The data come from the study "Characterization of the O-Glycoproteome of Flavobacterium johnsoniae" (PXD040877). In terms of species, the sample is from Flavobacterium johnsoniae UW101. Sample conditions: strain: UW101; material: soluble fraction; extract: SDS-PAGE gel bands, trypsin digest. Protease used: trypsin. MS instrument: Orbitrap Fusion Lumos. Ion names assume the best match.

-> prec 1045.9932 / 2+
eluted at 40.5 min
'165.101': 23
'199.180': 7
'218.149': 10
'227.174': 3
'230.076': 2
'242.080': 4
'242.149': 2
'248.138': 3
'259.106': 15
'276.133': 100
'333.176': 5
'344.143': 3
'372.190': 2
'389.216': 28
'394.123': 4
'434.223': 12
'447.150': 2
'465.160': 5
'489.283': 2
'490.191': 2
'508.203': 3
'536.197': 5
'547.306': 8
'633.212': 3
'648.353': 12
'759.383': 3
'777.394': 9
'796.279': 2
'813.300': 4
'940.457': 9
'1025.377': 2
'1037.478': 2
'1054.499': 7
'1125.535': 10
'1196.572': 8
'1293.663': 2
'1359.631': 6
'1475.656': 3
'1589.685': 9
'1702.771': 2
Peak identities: 199.180 int LI-CO, 218.149 y2, 227.174 int LI, 242.149 int QL, 248.138 a2, 259.106 b2-NH3, 276.133 b2, 333.176 y3, 344.143 int IN(+0.98)D, 372.190 b3-NH3, 389.216 b3, 394.123 int N(+0.98)DY, 434.223 y4, 465.160 int N(+0.98)DYA, 508.203 int NYET, 547.306 y5, 648.353 y6, 759.383 y7-H2O, 777.394 y7, 940.457 y8, 1054.499 y9, 1125.535 y10, 1196.572 y11, 1359.631 y12, 1589.685 y14, 1702.771 y15
Suggested sequence: FQLIN(+0.98)DYAANYETLTDAK (prob. 85%)
Modified residues: deamidation on N5; Formula: C94H139N21O33; Explained intensity: 83%; Bonds covered: 14 of 17; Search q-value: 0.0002; Protein: OmpH family outer membrane protein (Fjoh_4758, A5FAK8); Position in protein: 88-105; Protein's organism: Flavobacterium johnsoniae; Neutral mass: 2089.972 Da; Order taken from the database: F1-Q2, N5-D6, A17-K18